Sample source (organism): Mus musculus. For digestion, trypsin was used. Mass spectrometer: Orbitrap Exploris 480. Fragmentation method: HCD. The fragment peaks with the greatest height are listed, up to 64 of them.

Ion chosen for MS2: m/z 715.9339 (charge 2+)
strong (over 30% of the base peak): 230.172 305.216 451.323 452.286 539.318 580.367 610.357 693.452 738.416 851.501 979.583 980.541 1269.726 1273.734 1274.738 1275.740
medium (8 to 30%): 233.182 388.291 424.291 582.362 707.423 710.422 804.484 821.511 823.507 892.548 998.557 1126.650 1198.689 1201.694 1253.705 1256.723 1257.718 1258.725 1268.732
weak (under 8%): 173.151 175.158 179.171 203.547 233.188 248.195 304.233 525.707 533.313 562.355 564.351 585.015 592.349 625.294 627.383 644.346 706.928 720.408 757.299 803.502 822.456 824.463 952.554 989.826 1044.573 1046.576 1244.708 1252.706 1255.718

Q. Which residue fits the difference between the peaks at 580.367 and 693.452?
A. Subtraction gives 113.085, which matches the residue mass of leucine or isoleucine (L/I) (113.084).

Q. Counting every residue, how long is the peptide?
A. It has 7 residues.

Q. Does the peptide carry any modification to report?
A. Yes, report a TMTpro tag on the N-terminus and a TMTpro tag on K7.

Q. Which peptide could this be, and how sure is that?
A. [TMTpro]-FSAQLEK[TMTpro] (high, 99%)

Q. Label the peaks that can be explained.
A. intact tag at 305.216; a1 at 424.291; y1 at 451.323; b1 at 452.286; b2 at 539.318; y2-18 at 562.355; y2 at 580.367; a3 at 582.362; b3-18 at 592.349; b3 at 610.357; y3 at 693.452; prec-18^2 at 706.928; prec-17^2 at 707.423; a4 at 710.422; b4-18 at 720.408; b4 at 738.416; y4-18 at 803.502; y4-17 at 804.484; y4 at 821.511; a5 at 823.507; b5 at 851.501; y5 at 892.548; a6 at 952.554; y6 at 979.583; b6 at 980.541

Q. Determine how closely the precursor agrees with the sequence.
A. The error is +7.4 ppm, given a calculated m/z of 715.9286.

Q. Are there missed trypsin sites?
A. None.

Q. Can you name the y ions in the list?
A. y1, y2, y3, y4, y5 and y6.

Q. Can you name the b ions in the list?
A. b1, b2, b3, b4, b5 and b6.